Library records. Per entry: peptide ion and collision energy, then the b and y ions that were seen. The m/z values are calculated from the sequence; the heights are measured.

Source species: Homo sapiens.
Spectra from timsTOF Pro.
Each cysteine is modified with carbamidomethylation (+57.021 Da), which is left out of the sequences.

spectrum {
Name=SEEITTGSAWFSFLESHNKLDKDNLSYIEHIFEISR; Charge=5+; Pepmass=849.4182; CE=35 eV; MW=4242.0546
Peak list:
(932.484,100) (y15^2)
(346.124,87) (b3)
(1133.045,69) (b20^2)
(451.248,60) (y7^2)
(459.209,56) (b4)
(651.346,52) (y5)
(217.082,50) (b2)
(375.235,45) (y3)
(515.769,36) (y8^2)
(1393.711,36) (y11)
(805.357,32) (b8)
(1517.767,21) (y25^2)
(764.430,20) (y6)
(326.177,10) (y5^2)
(1306.679,10) (y10)
}

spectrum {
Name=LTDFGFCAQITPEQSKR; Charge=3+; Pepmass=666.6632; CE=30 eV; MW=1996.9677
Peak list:
(543.799,100) (y9^2)
(892.425,86) (y15^2)
(958.532,75) (y8)
(834.912,73) (y14^2)
(647.347,64) (y5)
(942.949,55) (y16^2)
(1040.451,48) (b9)
(744.400,42) (y6)
(390.246,38) (y3)
(659.333,37) (y11^2)
(1086.590,34) (y9)
(761.378,32) (y13^2)
(303.214,27) (y2)
(1317.658,19) (y11)
(330.166,16) (b3)
(845.448,8) (y7)
}

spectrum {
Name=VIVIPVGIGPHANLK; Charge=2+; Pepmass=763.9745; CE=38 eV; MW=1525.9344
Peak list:
(312.228,100) (b3)
(1102.637,86) (y11)
(213.160,79) (b2)
(445.277,49) (y4)
(522.365,48) (b5)
(679.389,42) (y6)
(374.240,41) (y3)
(1005.584,40) (y10)
(736.410,37) (y7)
(906.516,35) (y9)
(425.312,33) (b4)
(849.494,33) (y8)
(1215.721,32) (y12)
(1153.709,29) (b12)
(1314.789,23) (y13)
(621.433,18) (b6)
(582.336,14) (y5)
(678.455,13) (b7)
}

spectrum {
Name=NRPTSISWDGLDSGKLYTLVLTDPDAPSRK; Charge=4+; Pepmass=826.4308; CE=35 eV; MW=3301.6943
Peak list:
(271.151,100) (b2)
(529.257,95) (b9^2)
(493.749,94) (y9^2)
(1267.150,71) (b23^2)
(1053.037,66) (b19^2)
(378.704,58) (b7^2)
(599.825,48) (y11^2)
(556.284,47) (b5)
(885.442,43) (y8)
(1057.506,43) (b9)
(390.246,41) (y3)
(443.225,36) (y8^2)
(1114.528,34) (b10)
(756.400,24) (b7)
(770.416,14) (y7)
(1099.574,10) (y10)
(1159.113,10) (b21^2)
}

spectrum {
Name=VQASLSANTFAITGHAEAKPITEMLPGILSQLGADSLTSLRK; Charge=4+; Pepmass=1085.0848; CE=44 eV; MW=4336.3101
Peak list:
(299.171,100) (b3)
(688.381,88) (y13^2)
(386.203,71) (b4)
(657.357,59) (b7)
(1420.284,39) (y27^2)
(499.287,36) (b5)
(878.502,29) (y17^2)
(990.558,18) (y9)
(872.447,14) (b9)
}

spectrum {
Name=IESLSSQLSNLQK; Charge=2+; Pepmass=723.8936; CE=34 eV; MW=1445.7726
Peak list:
(1004.537,100) (y9)
(530.282,82) (b5)
(243.134,68) (b2)
(1204.653,65) (y11)
(502.298,64) (y4)
(589.330,62) (y5)
(388.255,50) (y3)
(830.473,49) (y7)
(275.171,48) (y2)
(330.166,48) (b3)
(1117.621,47) (y10)
(745.373,46) (b7)
(1172.616,43) (b11)
(917.505,41) (y8)
(702.414,38) (y6)
(617.314,34) (b6)
(1333.696,34) (y12)
(443.250,27) (b4)
(1300.674,20) (b12)
(858.457,18) (b8)
(945.489,9) (b9)
}